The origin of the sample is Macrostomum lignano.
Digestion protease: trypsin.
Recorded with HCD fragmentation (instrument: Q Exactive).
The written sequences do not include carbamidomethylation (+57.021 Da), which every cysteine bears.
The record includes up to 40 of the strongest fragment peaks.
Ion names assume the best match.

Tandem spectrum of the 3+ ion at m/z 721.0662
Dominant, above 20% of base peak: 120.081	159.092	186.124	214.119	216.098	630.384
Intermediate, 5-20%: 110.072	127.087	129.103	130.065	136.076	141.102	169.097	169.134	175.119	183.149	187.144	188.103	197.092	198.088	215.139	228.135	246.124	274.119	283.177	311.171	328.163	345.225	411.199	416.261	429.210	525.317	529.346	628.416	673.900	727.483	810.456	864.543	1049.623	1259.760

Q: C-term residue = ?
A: Arginine (R)

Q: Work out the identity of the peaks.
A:
ion	m/z
imm. H	110.072
imm. W	159.092
y1	175.119
a2	186.124
int. TI-28	187.144
int. NT-28	188.103
b2-17	197.092
int. NT-18	198.088
b2	214.119
int. TI	215.139
int. NT	216.098
int. SW-28	246.124
int. SW	274.119
b3	328.163
y3	345.225
b4-18	411.199
y4	416.261
b4	429.210
y10^2	525.317
y5	529.346
y6	628.416
y12^2	630.384
y13^2	673.900
y7	727.483
y15^2	810.456
y8	864.543
y10	1049.623
y12	1259.760

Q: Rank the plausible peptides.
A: NVNTISWSPIGQHVVLAGLR (prob. 0.99)

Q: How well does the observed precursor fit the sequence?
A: The error is -1.7 ppm relative to the theoretical m/z of 721.0674.

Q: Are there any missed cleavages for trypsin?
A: Zero missed sites.

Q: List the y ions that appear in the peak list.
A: y1, y3, y4, y5, y6, y7, y8, y10, y12, y13 and y15.

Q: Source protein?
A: Eukaryotic translation initiation factor 3 subunit B (BOX15_Mlig024115g2, A0A267E5Z1), residues 484 to 503; the same sequence is also encoded elsewhere (other genes: 6).